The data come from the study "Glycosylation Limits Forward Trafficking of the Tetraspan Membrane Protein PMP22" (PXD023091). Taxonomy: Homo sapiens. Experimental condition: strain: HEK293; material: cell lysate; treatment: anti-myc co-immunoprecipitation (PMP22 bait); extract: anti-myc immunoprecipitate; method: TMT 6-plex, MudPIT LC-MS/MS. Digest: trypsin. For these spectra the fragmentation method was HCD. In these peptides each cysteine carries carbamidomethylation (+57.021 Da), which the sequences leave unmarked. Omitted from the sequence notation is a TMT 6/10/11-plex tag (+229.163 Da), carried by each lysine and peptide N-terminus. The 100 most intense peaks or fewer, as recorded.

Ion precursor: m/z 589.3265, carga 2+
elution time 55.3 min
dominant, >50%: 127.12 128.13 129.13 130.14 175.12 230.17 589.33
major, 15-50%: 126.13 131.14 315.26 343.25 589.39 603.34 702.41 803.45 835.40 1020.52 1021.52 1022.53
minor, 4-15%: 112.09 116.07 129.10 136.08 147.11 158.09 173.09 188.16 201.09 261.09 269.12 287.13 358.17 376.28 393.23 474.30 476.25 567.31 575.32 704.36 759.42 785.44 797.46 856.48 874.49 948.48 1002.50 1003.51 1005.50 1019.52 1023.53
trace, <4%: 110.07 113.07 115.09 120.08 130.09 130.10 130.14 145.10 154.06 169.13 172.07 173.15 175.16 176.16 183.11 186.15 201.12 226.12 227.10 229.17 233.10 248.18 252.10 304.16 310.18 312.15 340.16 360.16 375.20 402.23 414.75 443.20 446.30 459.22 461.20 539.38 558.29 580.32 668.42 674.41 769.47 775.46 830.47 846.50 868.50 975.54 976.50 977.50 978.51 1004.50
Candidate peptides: {"IMEVTAER": "99%"}
PTMs: only the fixed ones
Formula: C47[13C]4H89N12[15N]O16S
Precursor error: +0.8 ppm
Intensity explained: 73%
Bond coverage: 7 of 7
Protein match: Phosphorylase b kinase gamma catalytic chain, liver/testis isoform (PHKG2, P15735)
Taxon: Homo sapiens
Stretches of unproven order: none
Explained peaks:
imm(R-NH3)	112.09
reporter	126.13
reporter	127.12
reporter	128.13
reporter	129.13
reporter	130.14
reporter	130.14
reporter	131.14
int. TA-CO	145.10
y1-NH3	158.09
int. TA	173.09
y1	175.12
int. VT-H2O	183.11
int. AE	201.09
int. VT	201.12
cleaved tag	230.17
int. ME-CO	233.10
int. ME	261.09
y2-NH3	287.13
y2	304.16
a1	315.26
b1	343.25
y3-NH3	358.17
int. MEV	360.16
y3	375.20
a2	446.30
y4-NH3	459.22
int. MEVT	461.20
b2	474.30
y4	476.25
y5-NH3	558.29
y5	575.32
precursor-H2O^2	580.32
precursor^2	589.33
b3	603.34
a4	674.41
b4	702.41
y6	704.36
a5	775.46
b5-H2O	785.44
b5	803.45
y7	835.40
a6	846.50
b6-H2O	856.48
b6	874.49